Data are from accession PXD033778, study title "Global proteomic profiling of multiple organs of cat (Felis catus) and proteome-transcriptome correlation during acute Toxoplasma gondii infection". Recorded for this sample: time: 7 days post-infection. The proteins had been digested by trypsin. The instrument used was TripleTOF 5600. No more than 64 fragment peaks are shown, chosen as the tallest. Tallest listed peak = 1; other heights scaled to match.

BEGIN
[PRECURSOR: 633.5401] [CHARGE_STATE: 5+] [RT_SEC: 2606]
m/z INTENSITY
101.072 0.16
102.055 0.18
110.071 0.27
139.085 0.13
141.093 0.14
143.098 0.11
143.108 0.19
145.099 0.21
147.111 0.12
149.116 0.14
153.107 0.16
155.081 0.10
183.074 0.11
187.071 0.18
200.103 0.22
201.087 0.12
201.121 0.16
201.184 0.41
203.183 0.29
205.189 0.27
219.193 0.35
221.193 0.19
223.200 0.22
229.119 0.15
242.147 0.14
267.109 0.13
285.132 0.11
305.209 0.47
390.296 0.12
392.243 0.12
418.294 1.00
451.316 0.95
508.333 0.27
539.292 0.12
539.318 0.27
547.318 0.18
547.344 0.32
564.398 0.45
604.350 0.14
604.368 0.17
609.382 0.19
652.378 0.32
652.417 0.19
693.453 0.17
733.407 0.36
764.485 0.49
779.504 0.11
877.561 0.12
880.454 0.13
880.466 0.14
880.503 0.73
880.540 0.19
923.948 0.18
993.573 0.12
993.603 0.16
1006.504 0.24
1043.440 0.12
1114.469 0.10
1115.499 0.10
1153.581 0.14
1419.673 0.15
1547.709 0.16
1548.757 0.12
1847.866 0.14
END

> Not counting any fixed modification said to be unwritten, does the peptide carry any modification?
Reportable modification: yes; an iTRAQ 8-plex tag on the N-terminus and an iTRAQ 8-plex tag on K23.

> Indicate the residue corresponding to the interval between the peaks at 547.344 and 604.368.
Peak-to-peak difference 57.024; matches glycine (G), residue mass 57.021.

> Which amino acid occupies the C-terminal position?
K (lysine).

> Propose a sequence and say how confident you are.
[+304.2054]-LEGEASDFHEQIADLQAQIAELK[+304.2054] (near certain, 99%)

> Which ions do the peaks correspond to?
101.072 [imm Q], 102.055 [imm E], 110.071 [imm H], 390.296 [a1+], 418.294 [b1+], 451.316 [y1+], 547.344 [b2+], 564.398 [y2+], 604.368 [b3+], 693.453 [y3+], 733.407 [b4+], 764.485 [y4+], 877.561 [y5+], 923.948 [b14++], 1006.504 [b7+], 1153.581 [b8+], 1419.673 [b10+], 1547.709 [b11+]

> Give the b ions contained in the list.
b1, b2, b3, b4, b7, b8, b10, b11 and b14.

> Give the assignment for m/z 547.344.
That peak, m/z 547.344, is b2+: the first 2 residues (LE), charge 1+.

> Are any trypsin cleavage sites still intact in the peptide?
No.

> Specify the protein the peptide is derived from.
Myosin heavy chain 11 (MYH11, A0ABI7XLU1), residues 1067 to 1089.